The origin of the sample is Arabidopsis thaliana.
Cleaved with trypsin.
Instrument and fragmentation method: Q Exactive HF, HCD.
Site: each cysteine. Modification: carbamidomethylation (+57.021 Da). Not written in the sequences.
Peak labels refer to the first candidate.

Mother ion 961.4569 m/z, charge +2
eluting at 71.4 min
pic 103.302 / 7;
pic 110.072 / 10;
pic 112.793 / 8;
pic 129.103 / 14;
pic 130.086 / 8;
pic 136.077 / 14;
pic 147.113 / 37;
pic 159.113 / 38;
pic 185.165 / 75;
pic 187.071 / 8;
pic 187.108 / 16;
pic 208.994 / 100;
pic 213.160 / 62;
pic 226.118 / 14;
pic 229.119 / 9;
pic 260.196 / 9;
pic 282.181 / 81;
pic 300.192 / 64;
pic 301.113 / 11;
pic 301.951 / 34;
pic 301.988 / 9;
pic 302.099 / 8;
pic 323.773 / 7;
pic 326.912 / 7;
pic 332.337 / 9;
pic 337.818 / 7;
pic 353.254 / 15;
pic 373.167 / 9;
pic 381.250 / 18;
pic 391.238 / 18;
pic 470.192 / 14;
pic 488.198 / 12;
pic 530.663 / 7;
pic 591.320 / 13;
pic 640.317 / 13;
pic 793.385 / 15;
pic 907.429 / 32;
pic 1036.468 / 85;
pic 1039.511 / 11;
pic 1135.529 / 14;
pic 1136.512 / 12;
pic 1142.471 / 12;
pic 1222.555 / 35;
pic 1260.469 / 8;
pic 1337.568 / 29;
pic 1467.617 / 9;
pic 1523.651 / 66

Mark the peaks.
147.113 y1 +K, 260.196 y2 +L, 391.238 y3 +M, 591.320 y5 +AE, 793.385 y7 +SD, 907.429 y8 +N, 1036.468 y9 +E, 1135.529 y10 +V, 1222.555 y11 +S, 1337.568 y12 +D, 1523.651 y14 +GE, 213.160 b2 +LV, 300.192 b3 +S, 129.103 y1-H2O, 130.086 y1-NH3, 282.181 b3-H2O, 381.250 b4-H2O, 185.165 a2, 159.113 VS-CO internal, 187.071 GE internal, 187.108 VS internal, 229.119 VE internal, 302.099 GED internal

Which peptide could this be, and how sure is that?
LVSVGEDSVENSDAEMLK - high, 99%